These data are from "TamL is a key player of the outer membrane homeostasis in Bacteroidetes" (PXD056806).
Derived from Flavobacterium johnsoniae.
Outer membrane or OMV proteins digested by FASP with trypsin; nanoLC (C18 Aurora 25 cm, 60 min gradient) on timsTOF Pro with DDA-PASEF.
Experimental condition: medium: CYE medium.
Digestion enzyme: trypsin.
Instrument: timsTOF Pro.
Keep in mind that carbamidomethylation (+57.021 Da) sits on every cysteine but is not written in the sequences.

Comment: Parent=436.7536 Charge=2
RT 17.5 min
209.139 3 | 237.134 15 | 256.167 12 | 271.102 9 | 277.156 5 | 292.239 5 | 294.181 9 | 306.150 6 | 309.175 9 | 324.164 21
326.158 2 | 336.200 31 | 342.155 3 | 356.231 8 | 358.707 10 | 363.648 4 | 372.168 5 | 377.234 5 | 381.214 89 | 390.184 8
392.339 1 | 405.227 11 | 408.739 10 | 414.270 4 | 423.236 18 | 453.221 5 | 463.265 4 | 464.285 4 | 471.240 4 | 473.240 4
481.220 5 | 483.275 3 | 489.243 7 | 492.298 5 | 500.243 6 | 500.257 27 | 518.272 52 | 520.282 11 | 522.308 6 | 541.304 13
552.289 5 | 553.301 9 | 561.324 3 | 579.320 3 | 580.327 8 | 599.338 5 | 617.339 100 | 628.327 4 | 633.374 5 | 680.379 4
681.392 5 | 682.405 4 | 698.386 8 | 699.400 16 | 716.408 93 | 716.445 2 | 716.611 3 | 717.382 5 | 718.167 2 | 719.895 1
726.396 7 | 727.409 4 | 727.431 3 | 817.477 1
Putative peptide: GVVVHSFK
Confidence: 99%
Mods: none; Molecular formula: C41H65N11O10; Theoretical neutral mass: 871.4916 Da; Precursor error: +1.2 ppm; Explained intensity: 64%; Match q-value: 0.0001
Annotated peaks: 294.18 -> y2 +FK | 381.21 -> y3 +S | 518.27 -> y4 +H | 617.34 -> y5 +V | 309.18 -> y5²⁺ | 716.41 -> y6 +V | 358.71 -> y6²⁺ | 256.17 -> b3 +GVV | 492.30 -> b5 +VH | 579.32 -> b6 +S | 726.40 -> b7 +F | 277.16 -> y2-NH3 | 500.26 -> y4-H2O | 599.34 -> y5-H2O | 209.14 -> int(VH-CO) | 237.13 -> int(VH) | 324.16 -> int(VHS) | 372.17 -> int(HSF) | 423.24 -> int(VVHS)